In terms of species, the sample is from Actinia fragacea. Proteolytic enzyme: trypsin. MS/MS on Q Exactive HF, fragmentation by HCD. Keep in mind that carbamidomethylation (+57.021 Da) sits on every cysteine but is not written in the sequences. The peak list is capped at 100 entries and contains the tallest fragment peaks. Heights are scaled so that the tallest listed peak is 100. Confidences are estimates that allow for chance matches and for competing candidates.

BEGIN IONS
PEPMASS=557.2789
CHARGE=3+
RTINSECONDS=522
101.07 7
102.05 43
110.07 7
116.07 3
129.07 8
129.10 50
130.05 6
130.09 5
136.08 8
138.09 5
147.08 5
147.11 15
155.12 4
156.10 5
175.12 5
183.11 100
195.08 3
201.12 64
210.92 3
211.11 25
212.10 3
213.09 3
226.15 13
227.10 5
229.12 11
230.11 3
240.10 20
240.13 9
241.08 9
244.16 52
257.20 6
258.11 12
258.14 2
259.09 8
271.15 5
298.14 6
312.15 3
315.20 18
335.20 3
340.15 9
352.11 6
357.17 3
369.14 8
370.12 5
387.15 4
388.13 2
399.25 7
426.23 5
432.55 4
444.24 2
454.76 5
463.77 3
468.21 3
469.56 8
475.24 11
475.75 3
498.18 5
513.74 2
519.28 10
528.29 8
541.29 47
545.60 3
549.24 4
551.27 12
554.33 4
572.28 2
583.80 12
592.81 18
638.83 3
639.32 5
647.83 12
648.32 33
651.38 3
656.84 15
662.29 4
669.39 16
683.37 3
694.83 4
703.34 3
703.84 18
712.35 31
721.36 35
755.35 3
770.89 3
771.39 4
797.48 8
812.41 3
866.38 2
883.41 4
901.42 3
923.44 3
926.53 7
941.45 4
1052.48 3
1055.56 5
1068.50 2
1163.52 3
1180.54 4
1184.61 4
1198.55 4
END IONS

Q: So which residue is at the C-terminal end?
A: Lysine, symbol K.

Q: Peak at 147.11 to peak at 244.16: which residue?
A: The observed gap, 97.05, agrees with the residue mass of proline (P), 97.05.

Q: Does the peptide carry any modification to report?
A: None.

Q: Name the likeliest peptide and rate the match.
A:
1. EVEQEEEKKPEAPK: very high

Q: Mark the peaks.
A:
  201.12 a2
  244.16 y2
  129.10 y1-H2O
  541.29 y5
  102.05 a1
  721.36 y12++
  648.32 y11-NH3++
  712.35 y12-H2O++
  211.11 b2-H2O
  240.10 EQ-H2O internal
  315.20 y3
  592.81 y10++
  669.39 y6
  656.84 y11++
  147.11 y1
  226.15 y2-H2O
  551.27 p-H2O+++
  258.11 EQ internal
  583.80 y10-H2O++
  647.83 y11-H2O++
  229.12 b2
  519.28 y9-H2O++
  241.08 EE-H2O internal
  240.13 EK-H2O internal
  340.15 b3-H2O
  259.09 EE internal
  797.48 y7
  528.29 y9++
  369.14 EQE-H2O internal
  101.07 Q immonium
  926.53 y8
  399.25 y7++
  298.14 PEA internal
  257.20 KK internal
  130.09 y1-NH3
  370.12 EEE-H2O internal
  426.23 y4-H2O
  227.10 PE internal
  271.15 y5++
  454.76 y8-H2O++
  1055.56 y9
  387.15 EQE internal
  1184.61 y10
  771.39 y13++ iso1
  335.20 y6++
  463.77 y8++
  230.11 EQ-CO internal
  770.89 y13++
  468.21 b4-H2O
  357.17 VEQ internal
  651.38 y6-H2O
  444.24 y4
  388.13 EEE internal
  258.14 EK internal

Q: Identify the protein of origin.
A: Band 4.1-like protein 1 isoform X1 (LOC116298809, A0A6P8IC53, Actinia tenebrosa), residues 388 to 401.

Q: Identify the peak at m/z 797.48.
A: m/z 797.48 is identified as y7, representing the last 7 residues (KKPEAPK), charge 1+.

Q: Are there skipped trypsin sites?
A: The peptide has 1, after K8.

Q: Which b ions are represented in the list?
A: b2.